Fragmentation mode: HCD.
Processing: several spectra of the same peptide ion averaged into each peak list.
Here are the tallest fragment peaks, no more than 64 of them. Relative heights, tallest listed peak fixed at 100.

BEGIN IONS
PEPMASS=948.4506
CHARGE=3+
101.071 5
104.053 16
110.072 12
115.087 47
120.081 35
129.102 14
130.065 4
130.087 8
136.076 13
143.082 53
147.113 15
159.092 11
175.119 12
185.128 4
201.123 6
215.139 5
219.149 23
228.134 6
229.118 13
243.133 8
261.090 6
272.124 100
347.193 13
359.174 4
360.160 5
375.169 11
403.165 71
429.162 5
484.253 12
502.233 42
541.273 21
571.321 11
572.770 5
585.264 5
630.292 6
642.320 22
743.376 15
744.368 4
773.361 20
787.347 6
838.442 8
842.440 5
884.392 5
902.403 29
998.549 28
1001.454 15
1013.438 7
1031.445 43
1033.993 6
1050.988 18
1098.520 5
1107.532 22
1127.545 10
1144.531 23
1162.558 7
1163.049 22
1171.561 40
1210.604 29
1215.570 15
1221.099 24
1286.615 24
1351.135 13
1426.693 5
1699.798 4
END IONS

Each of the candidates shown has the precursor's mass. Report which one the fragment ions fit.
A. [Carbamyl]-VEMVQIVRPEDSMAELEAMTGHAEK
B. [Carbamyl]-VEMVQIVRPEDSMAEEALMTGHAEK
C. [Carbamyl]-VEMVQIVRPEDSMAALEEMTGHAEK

Answer: C

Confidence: very high
Annotated peaks:
ion	m/z
immonium Q	101.071
immonium M	104.053
immonium H	110.072
a1	115.087
y1-18	129.102
y1-17	130.087
b1	143.082
y1	147.113
int(AL)	185.128
int(LE-28)	215.139
int(VQ)	228.134
int(LE)	243.133
int(EM)	261.090
b2	272.124
y3	347.193
int(MVQ)	359.174
int(EMV)	360.160
a3	375.169
b3	403.165
int(PEDS)	429.162
y4	484.253
b4	502.233
y5	541.273
y10^2	572.770
b5	630.292
y6	642.320
b6	743.376
b6 M+1	744.368
y7	773.361
b7	842.440
y8-18	884.392
y8	902.403
b8	998.549
y18^2	1001.454
y9-18	1013.438
y9	1031.445
y19^2	1050.988
y20-18^2	1098.520
y20^2	1107.532
y10	1144.531
y21-18^2	1162.558
y21-17^2	1163.049
y21^2	1171.561
y11	1215.570
y22^2	1221.099
y12	1286.615
y24^2	1351.135
b12	1426.693